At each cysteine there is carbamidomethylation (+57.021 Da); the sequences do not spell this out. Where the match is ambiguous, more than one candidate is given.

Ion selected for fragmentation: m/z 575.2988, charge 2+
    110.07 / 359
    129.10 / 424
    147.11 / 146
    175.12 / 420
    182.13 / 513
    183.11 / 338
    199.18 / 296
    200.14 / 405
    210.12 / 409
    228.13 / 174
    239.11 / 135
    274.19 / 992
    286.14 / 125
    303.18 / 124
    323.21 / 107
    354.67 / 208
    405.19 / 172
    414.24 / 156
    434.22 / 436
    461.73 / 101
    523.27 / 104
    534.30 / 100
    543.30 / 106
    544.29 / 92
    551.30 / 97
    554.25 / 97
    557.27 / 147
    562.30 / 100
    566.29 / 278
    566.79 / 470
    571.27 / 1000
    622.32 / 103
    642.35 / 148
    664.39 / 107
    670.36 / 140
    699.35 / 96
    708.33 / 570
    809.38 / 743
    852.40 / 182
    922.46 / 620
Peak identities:
ion	m/z
y1 +R	175.12
y2 +Q	303.18
y3 +M	434.22
y4 +H	571.27
y4²⁺	286.14
y5 +H	708.33
y5²⁺	354.67
y6 +T	809.38
y6²⁺	405.19
y7 +I	922.46
y7²⁺	461.73
b2 +QV	228.13
y4-NH3	554.25
b2-H2O	210.12
b3-H2O	323.21
b5-NH3	562.30
b6-NH3	699.35
a2	200.14
parent-H2O²⁺	566.29
parent-NH3²⁺	566.79
TH internal	239.11
imm H	110.07
Possible sequences: {"QVITHHMQR": "99%"}
Modified residues: none
Elemental formula: C48H80N18O13S
Matched intensity: 63%
Cleavages seen: 7 of 8
From protein: Actin-related protein 3 (ACTR3, P61158)
Protein positions: 366-374
Precursor neutral mass: 1148.583 Da
Order taken from the database: Q1-V2

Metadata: Organism of origin: Homo sapiens. Fragment ions were generated by HCD.